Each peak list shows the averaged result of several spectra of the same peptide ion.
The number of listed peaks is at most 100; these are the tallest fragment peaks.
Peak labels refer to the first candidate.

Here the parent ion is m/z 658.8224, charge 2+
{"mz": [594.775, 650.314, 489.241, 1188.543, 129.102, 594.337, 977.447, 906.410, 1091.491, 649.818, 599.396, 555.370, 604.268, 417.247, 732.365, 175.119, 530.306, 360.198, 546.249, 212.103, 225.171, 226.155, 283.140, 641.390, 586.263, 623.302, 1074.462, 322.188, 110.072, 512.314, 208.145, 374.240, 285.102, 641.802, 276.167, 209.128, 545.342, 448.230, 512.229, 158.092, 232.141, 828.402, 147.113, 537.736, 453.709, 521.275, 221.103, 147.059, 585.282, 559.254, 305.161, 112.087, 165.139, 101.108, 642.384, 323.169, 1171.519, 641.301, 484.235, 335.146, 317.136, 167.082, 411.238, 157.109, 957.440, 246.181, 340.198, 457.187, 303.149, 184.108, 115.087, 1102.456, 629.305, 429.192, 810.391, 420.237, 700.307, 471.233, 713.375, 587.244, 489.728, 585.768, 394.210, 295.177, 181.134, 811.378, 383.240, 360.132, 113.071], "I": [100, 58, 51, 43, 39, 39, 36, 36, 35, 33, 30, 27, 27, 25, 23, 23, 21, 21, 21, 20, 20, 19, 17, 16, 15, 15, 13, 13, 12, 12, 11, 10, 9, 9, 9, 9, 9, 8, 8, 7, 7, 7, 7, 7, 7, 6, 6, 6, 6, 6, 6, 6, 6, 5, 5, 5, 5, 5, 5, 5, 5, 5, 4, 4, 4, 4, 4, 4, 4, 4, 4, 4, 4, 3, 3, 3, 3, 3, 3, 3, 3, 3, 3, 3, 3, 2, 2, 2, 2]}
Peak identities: 594.78 is y10²⁺ | 650.31 is precursor-NH3²⁺ | 489.24 is y4 | 1188.54 is y10 | 977.45 is y8 | 906.41 is y7 | 1091.49 is y9 | 649.82 is precursor-H2O²⁺ | 604.27 is y5 | 732.37 is y6 | 175.12 is y1 | 360.20 is y3 | 546.25 is y9²⁺ | 212.10 is internal PN | 226.16 is b2 | 283.14 is internal PNA | 586.26 is y5-H2O | 1074.46 is y9-NH3 | 322.19 is b3-H2O | 208.15 is b2-H2O | 209.13 is b2-NH3 | 158.09 is y1-NH3 | 232.14 is y2 | 828.40 is b7 | 537.74 is y9-NH3²⁺ | 453.71 is y7²⁺ | 585.28 is b5 | 112.09 is Imm-R-NH3 | 101.11 is a1 | 323.17 is b3-NH3 | 1171.52 is y10-NH3 | 411.24 is b4 | 157.11 is y1-H2O | 957.44 is b8 | 340.20 is b3 | 457.19 is internal PNAC(+71.04) | 303.15 is internal C(+71.04)K | 184.11 is internal PN-CO | 810.39 is b7-H2O | 700.31 is internal PNAC(+71.04)KD | 471.23 is y4-H2O | 713.38 is b6 | 587.24 is y5-NH3 | 585.77 is y10-H2O²⁺ | 394.21 is b4-NH3 | 811.38 is b7-NH3 | 383.24 is a4 | 360.13 is internal NAC(+71.04)
Possible identities:
  KPNAC(+71.04)KDEQGR | high
Mods: propionamide on C5; Chemical formula: C52H89N19O19S; Calculated mass: 1315.6303 Da; Bonds covered: 10 of 10; Source protein: Inosine-5'-monophosphate dehydrogenase (guaB, P0ADG7); Position in protein: 207-217

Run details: The sample was taken from Escherichia coli. Acquired with HCD fragmentation.